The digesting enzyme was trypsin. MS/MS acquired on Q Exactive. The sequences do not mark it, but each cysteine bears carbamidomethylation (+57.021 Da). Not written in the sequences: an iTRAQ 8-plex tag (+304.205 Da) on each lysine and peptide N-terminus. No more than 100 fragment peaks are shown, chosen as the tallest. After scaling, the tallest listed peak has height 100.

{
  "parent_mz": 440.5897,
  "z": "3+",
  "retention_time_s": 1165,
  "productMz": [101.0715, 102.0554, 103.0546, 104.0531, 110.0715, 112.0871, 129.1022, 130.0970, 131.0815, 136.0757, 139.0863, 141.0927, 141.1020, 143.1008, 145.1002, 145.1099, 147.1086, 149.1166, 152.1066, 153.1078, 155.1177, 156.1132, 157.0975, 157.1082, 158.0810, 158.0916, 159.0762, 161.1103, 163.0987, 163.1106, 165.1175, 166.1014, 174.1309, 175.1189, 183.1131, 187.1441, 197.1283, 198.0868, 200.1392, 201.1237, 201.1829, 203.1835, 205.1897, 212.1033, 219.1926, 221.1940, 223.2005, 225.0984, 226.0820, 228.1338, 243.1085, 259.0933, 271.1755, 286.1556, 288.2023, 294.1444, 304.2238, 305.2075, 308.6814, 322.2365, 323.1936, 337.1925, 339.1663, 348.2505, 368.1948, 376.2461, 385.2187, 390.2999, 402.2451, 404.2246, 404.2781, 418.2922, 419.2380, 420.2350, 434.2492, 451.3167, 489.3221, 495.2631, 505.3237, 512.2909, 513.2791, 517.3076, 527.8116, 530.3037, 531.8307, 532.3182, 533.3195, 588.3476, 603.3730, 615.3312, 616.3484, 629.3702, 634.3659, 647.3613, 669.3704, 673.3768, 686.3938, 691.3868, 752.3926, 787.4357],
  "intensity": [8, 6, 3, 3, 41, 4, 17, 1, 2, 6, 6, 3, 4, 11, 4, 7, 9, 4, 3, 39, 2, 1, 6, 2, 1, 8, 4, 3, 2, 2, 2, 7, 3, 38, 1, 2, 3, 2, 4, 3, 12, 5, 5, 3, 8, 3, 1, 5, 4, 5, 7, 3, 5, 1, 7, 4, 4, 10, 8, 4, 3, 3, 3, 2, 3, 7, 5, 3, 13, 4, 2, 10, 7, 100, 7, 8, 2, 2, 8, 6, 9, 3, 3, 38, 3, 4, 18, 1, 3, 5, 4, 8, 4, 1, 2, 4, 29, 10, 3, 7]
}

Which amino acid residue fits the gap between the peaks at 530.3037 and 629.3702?
It works out to 99.0665, which fits valine (V) (residue mass 99.0684).

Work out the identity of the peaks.
420.2350 b1, 530.3037 y4, 175.1189 y1, 686.3938 y6, 533.3195 b2, 129.1022 int. GV-CO, 402.2451 y3, 691.3868 b4, 513.2791 y4-NH3, 158.0916 y1-NH3, 629.3702 y5, 101.0715 imm Q, 505.3237 a2, 243.1085 int. QN, 288.2023 y2, 787.4357 y7, 157.0975 int. GV, 512.2909 y4-H2O, 385.2187 y3-NH3, 271.1755 y2-NH3, 228.1338 int. VQ, 112.0871 imm R-NH3, 200.1392 int. VQ-CO, 616.3484 b3-H2O, 159.0762 int. TG, 673.3768 b4-H2O, 634.3659 b3, 131.0815 int. TG-CO, 157.1082 y1-H2O, 669.3704 y6-NH3

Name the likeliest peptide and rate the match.
DLTGVQNLR
Posterior probability: 0.99

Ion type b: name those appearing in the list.
b1, b2, b3 and b4.

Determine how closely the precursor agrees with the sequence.
The theoretical value, m/z 440.5910, yields a relative error of -2.9 ppm.